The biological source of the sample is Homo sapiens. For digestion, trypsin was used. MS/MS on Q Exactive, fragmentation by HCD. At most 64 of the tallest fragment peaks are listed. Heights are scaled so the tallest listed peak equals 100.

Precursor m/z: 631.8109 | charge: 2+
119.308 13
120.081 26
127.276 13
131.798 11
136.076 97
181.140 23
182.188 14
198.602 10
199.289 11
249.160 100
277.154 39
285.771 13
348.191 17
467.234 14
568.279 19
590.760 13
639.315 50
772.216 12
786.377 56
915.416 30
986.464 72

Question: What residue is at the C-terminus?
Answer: R, arginine.

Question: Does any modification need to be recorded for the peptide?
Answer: Yes, this peptide has a heavy SILAC label on R11.

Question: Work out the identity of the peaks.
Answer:
ion	m/z
y1	181.140
y4	467.234
y5	568.279
y6	639.315
y7	786.377
y8	915.416
y9	986.464
b2	277.154
b3	348.191
a2	249.160
F immonium	120.081
Y immonium	136.076

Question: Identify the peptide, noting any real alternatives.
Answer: YLAEFATGNDR(+6) 99%

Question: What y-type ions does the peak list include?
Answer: y1, y4, y5, y6, y7, y8 and y9.

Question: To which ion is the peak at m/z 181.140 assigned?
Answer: What appears at m/z 181.140 is y1, namely the last residue (R), charge 1+.

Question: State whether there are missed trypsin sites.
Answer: No missed cleavages.